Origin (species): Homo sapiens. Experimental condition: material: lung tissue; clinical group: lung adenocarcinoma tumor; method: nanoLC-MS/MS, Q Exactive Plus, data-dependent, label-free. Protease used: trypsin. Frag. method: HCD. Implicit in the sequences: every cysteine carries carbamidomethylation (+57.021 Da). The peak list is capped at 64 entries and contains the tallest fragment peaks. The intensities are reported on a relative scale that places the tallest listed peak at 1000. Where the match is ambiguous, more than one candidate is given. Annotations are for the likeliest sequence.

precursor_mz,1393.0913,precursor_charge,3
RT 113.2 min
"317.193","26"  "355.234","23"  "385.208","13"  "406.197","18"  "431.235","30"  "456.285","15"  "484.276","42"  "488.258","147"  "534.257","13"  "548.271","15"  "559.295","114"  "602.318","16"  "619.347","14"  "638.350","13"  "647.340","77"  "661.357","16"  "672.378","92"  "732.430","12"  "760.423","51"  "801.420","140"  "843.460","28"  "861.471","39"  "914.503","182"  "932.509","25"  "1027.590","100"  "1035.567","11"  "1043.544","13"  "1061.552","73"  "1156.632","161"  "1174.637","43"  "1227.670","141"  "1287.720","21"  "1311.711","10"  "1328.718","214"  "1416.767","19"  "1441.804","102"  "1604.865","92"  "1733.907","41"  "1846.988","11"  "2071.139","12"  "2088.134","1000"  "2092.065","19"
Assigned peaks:
m/z 317.193: y3+
m/z 431.235: y4+
m/z 488.258: y5+
m/z 559.295: y6+
m/z 672.378: y7+
m/z 801.420: y8+
m/z 914.503: y9+
m/z 1027.590: y10+
m/z 1156.632: y11+
m/z 1227.670: y12+
m/z 1328.718: y13+
m/z 1441.804: y14+
m/z 1604.865: y15+
m/z 1733.907: y16+
m/z 1846.988: y17+
m/z 2088.134: y20+
m/z 1035.567: y20-H2O++
m/z 355.234: int. AAVL
m/z 406.197: int. LEY
Candidate peptides: {"[+43.0058]-LLRKGNYAERVGAGAPVYMAAVLEYLTAEILELAGNAAR": "90%"}
Elemental formula: C186H302N52O55S; Matched intensity: 82%; Bond coverage: 16 of 38; Measured neutral mass: 4176.252 Da; Order taken from the database: L1-M19, A20-V22, A37-R39